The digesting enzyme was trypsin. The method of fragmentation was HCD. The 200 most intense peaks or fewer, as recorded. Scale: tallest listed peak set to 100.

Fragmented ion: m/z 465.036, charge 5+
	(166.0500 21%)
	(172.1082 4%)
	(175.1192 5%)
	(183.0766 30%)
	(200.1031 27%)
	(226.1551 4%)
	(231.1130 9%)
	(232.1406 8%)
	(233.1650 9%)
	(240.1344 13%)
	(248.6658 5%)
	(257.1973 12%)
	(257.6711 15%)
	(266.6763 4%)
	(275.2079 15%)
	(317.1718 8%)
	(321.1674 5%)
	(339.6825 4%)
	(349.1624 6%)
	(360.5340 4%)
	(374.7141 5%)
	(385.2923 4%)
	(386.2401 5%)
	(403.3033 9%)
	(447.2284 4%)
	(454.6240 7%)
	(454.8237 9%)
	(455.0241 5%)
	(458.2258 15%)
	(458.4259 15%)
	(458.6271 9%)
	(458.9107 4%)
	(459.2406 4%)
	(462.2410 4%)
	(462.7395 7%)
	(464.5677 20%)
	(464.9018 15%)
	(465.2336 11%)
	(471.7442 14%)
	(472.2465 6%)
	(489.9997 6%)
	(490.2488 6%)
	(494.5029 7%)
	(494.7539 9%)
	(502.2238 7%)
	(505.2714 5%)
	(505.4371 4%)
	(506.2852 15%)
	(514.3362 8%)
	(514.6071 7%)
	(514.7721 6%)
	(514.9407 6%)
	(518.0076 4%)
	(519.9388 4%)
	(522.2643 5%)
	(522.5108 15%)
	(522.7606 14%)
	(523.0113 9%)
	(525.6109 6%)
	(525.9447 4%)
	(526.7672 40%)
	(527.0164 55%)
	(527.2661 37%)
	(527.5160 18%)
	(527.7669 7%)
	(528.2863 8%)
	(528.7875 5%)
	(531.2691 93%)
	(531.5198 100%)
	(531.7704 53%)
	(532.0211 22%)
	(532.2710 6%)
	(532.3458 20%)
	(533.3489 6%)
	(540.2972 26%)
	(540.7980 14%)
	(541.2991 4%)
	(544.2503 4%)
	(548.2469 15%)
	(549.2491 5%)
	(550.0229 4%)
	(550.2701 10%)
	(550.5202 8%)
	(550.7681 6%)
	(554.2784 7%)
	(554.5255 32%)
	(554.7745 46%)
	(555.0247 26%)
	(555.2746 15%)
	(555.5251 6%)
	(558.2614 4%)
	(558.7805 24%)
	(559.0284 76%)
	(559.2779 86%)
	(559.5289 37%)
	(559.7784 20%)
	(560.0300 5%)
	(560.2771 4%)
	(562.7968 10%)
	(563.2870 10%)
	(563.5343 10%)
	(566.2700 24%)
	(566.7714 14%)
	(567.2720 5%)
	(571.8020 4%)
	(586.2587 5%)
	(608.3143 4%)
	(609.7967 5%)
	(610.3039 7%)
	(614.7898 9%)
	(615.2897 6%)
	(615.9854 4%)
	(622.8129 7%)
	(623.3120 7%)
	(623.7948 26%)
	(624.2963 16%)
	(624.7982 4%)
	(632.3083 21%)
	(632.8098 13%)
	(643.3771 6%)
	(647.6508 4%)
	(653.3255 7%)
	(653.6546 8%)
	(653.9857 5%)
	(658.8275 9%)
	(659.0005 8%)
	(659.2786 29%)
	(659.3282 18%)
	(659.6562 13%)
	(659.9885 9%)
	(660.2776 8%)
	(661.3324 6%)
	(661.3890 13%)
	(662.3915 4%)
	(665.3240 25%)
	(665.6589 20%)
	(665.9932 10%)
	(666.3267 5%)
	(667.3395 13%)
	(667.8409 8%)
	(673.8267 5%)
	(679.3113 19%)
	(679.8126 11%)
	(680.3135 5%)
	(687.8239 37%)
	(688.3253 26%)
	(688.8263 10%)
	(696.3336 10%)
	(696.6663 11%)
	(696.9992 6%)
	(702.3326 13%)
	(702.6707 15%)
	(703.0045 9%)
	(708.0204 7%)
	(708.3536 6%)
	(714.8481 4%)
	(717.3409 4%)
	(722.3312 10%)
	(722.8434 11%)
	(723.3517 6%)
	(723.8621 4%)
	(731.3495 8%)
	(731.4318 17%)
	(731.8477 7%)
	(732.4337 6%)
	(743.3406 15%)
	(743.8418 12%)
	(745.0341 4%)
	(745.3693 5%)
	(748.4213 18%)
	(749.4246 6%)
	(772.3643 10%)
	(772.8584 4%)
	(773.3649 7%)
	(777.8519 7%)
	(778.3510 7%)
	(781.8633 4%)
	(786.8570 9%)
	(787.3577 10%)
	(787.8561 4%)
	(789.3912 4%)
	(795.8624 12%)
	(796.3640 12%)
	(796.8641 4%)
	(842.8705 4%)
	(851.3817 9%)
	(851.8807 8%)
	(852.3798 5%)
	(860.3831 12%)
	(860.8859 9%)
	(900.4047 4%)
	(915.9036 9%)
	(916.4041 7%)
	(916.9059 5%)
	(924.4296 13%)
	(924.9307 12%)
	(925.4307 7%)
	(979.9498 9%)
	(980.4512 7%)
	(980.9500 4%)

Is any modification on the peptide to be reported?
None to report.

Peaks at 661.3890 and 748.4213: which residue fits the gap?
Difference 87.0323, in line with serine (S) (residue mass 87.0320).

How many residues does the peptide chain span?
19 amino acid residues.

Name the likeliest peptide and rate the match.
AQFERDLQGRDEQSEEKKK
Posterior probability: 0.99

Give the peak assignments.
275.2079 [y2], 403.3033 [y3], 532.3458 [y4], 266.6763 [y4++], 661.3890 [y5], 748.4213 [y6], 374.7141 [y6++], 667.3395 [y11++], 525.6109 [y13+++], 615.9854 [y15+++], 659.0005 [y16+++], 708.0204 [y17+++], 200.1031 [b2], 658.8275 [b11++], 257.1973 [y2-H2O], 385.2923 [y3-H2O], 514.3362 [y4-H2O], 257.6711 [y4-H2O++], 643.3771 [y5-H2O], 183.0766 [b2-NH3], 172.1082 [a2], 525.9447 [y13+++ M+1], 533.3489 [y4 M+1], 662.3915 [y5 M+1], 667.8409 [y11++ M+1], 708.3536 [y17+++ M+1], 749.4246 [y6 M+1]